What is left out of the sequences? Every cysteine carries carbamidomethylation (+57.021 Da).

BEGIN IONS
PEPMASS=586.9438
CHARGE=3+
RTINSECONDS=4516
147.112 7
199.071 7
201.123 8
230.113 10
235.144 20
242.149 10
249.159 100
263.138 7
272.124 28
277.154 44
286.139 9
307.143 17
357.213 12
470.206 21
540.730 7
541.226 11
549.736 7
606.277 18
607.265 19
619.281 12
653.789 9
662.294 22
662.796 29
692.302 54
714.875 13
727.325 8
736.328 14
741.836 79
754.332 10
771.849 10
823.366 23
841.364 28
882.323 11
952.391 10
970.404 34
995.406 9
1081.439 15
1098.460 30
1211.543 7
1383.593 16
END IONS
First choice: IYVGDIQESFHYCK
Probability correct: 0.99
Other possibilities: none found
PTMs: only the fixed ones
Monoisotopic mass: 1757.8083 Da
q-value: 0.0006
Fragment matches: 147.112 is y1 | 235.144 is int YV-CO | 242.149 is int IQ | 249.159 is a2 | 263.138 is int YV | 272.124 is int VGD | 277.154 is b2 | 286.139 is int GDI | 307.143 is y2 | 470.206 is y3 | 540.730 is y8-H2O^2+ | 541.226 is y8-NH3^2+ | 549.736 is y8^2+ | 606.277 is y9^2+ | 607.265 is y4 | 692.302 is y11^2+ | 741.836 is y12^2+ | 754.332 is y5 | 823.366 is y13^2+ | 841.364 is y6 | 952.391 is y7-H2O | 970.404 is y7 | 1081.439 is y8-NH3 | 1098.460 is y8 | 1211.543 is y9 | 1383.593 is y11

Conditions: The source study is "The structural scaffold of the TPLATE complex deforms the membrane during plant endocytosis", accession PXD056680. The sample originates from Arabidopsis thaliana. Protein cleavage by trypsin.